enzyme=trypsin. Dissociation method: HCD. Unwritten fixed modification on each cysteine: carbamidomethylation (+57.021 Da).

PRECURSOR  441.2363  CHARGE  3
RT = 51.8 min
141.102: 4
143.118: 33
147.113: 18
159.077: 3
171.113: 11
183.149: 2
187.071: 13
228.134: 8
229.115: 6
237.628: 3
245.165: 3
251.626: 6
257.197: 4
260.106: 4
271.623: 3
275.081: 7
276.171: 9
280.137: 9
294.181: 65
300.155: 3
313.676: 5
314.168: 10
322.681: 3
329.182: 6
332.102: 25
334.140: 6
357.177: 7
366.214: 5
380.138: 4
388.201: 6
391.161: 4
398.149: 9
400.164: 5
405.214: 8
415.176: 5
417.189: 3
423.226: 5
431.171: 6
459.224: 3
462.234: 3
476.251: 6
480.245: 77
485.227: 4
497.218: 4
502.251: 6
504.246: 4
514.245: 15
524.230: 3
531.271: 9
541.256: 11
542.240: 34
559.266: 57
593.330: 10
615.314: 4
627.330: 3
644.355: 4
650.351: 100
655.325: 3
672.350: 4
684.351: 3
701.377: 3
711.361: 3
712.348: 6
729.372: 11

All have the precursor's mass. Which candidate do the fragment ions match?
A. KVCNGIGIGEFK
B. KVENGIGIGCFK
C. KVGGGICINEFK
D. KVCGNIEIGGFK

Candidate A. Count the b and y ions that match: 12 for A, 2 for B, 6 for C and 7 for D.

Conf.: very high
Marked peaks: int(GI-CO) (143.118), y1 (147.113), int(GE-CO) (159.077), int(GI) (171.113), int(GE) (187.071), int(GIG) (228.134), b4++ (251.626), int(VC) (260.106), b5-NH3++ (271.623), int(CN) (275.081), y2-H2O (276.171), b5++ (280.137), y2 (294.181), int(IGE) (300.155), int(CNG) (332.102), int(GEF) (334.140), int(GIGE) (357.177), b3 (388.201), y3-H2O (405.214), y3 (423.226), int(VCNG) (431.171), y4-H2O (462.234), y4 (480.245), a5 (531.271), b5-H2O (541.256), b5-NH3 (542.240), b5 (559.266), y5 (593.330), a6 (644.355), y6 (650.351), b6-NH3 (655.325), b6 (672.350), a7 (701.377), b7-H2O (711.361), b7-NH3 (712.348), b7 (729.372)